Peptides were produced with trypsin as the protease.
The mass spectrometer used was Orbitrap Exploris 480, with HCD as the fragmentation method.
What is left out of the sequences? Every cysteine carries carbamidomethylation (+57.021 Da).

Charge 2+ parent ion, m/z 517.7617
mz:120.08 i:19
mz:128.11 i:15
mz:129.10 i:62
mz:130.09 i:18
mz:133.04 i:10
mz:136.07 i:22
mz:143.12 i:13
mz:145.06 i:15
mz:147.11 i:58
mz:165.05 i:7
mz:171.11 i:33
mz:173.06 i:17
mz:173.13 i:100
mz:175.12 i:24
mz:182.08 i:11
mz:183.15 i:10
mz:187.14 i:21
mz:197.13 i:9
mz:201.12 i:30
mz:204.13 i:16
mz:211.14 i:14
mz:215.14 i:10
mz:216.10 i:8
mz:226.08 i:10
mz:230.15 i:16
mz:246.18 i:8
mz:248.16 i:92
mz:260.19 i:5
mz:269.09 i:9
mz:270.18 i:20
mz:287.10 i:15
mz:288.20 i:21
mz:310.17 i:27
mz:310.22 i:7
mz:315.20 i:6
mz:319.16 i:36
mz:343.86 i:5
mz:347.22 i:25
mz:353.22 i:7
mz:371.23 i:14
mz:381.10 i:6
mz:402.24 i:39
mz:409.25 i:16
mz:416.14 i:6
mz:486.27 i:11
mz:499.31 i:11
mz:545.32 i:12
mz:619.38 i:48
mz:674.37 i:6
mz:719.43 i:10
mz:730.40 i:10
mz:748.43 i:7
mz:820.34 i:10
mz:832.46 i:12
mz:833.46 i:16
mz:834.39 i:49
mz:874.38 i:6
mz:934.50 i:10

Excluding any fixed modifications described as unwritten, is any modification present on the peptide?
Nope.

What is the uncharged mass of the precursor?
1033.509 Da, obtained as 2 × (m/z − 1.00728).

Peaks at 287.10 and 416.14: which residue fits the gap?
A gap of 129.04 fits glutamate (E), residue mass 129.04.

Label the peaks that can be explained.
129.10 → y1-H2O
130.09 → y1-NH3
136.07 → imm(Y)
145.06 → a2
147.11 → y1
173.06 → b2
269.09 → b3-H2O
287.10 → b3
310.17 → y2
409.25 → y3
416.14 → b4
619.38 → y5
730.40 → y6-H2O
748.43 → y6

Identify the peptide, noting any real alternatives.
DGNEPIVYK
Certainty: very strong, 99%
Also possible: nothing close

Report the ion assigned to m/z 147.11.
m/z 147.11 is due to y1, that is, the last residue (K), charge 1+.

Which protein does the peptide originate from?
Anaphase-promoting complex subunit 1 (mat-2, O18191), residues 1322 to 1330.